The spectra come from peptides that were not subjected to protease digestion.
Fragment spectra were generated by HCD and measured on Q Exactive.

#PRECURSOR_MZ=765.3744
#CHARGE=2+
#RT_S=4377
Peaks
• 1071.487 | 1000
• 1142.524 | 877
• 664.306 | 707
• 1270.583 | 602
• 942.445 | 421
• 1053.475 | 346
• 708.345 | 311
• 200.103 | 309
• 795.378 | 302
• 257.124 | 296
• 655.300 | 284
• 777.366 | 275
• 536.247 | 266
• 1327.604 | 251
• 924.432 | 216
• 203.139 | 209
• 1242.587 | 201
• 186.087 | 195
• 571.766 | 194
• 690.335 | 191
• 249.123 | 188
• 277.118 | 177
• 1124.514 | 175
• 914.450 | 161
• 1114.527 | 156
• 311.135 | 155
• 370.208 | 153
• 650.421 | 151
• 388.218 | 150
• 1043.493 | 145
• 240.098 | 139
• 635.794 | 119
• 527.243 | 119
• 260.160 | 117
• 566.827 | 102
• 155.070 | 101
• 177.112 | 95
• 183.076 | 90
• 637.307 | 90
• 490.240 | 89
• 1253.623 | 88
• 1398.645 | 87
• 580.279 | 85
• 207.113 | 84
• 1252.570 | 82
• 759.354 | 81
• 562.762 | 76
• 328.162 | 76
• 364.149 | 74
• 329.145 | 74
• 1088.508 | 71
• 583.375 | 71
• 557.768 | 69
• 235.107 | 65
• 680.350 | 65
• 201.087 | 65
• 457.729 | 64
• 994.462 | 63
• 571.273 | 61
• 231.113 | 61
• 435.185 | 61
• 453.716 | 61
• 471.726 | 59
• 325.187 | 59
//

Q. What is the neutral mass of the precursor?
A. The m/z less the proton mass (1.00728), all multiplied by 2, is 1528.734 Da.

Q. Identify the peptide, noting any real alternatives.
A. EFGRFASFEAQGAL, probability 0.99

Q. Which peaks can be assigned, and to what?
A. 183.076 = internal EA-H2O, 186.087 = internal QG, 200.103 = internal AQ, 201.087 = internal EA, 203.139 = y2, 207.113 = internal SF-CO, 235.107 = internal SF, 249.123 = a2, 257.124 = internal AQG, 260.160 = y3, 277.118 = b2, 311.135 = internal EAQ-H2O, 328.162 = internal AQGA, 329.145 = internal EAQ, 364.149 = internal SFE, 370.208 = y4-H2O, 388.218 = y4, 435.185 = internal ASFE, 471.726 = b8++, 490.240 = b4, 527.243 = b9-H2O++, 536.247 = b9++, 562.762 = b10-H2O++, 571.273 = y6-NH3, 571.766 = b10++, 635.794 = b11++, 637.307 = b5, 655.300 = b12-H2O++, 664.306 = b12++, 680.350 = a6, 690.335 = b6-H2O, 708.345 = b6, 777.366 = b7-H2O, 795.378 = b7, 914.450 = a8, 924.432 = b8-H2O, 942.445 = b8, 1043.493 = a9, 1053.475 = b9-H2O, 1071.487 = b9, 1114.527 = a10, 1124.514 = b10-H2O, 1142.524 = b10, 1242.587 = a11, 1252.570 = b11-H2O, 1253.623 = y12, 1270.583 = b11, 1327.604 = b12, 1398.645 = b13

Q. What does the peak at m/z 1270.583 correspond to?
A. At m/z 1270.583: b11, corresponding to the first 11 residues (EFGRFASFEAQ), charge 1+.

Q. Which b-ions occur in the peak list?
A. b2, b4, b5, b6, b7, b8, b9, b10, b11, b12 and b13.